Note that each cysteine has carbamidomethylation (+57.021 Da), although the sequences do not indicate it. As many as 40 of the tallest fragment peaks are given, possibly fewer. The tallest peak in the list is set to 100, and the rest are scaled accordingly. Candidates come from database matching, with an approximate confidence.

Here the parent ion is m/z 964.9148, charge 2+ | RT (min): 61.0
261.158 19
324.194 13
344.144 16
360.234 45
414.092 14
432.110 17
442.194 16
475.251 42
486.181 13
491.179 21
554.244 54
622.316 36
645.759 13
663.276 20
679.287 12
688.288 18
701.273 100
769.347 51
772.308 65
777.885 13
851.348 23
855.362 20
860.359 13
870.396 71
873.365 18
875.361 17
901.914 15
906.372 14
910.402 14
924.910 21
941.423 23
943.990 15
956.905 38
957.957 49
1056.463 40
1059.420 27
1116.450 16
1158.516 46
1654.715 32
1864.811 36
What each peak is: 261.158 y2 | 324.194 b3 | 344.144 IDD internal | 475.251 y4 | 491.179 IDDM(ox) internal | 554.244 b5 | 622.316 y5 | 679.287 y12-H2O++ | 688.288 y12++ | 701.273 b6 | 769.347 y6 | 772.308 b7 | 851.348 y15-NH3++ | 855.362 b8-H2O | 870.396 y7 | 873.365 b8 | 941.423 y8 | 1056.463 y9 | 1059.420 b10 | 1654.715 y15-CH4SO
ID: (pyro)-QVIDDM(ox)ATDATM(ox)FDVNK
Match confidence: secure, 99%
Could also be: none in contention
Modifications: cyclisation to pyroglutamate on the N-terminus, oxidation on M6 and oxidation on M12 | Theoretical neutral mass: 1927.8179 Da | Precursor error: -1.5 ppm | Intensity explained: 61% | Backbone bonds with an ion: 11 of 16 | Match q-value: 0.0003 | From protein: Uncharacterized lipoprotein YdcL (ydcL, P64452) | Order not fixed by the main ion series: Q1-I3, D14-V15, N16-K17

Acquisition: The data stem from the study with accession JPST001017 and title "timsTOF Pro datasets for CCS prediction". This one is from Escherichia coli. The protease here was trypsin. Source instrument: timsTOF Pro.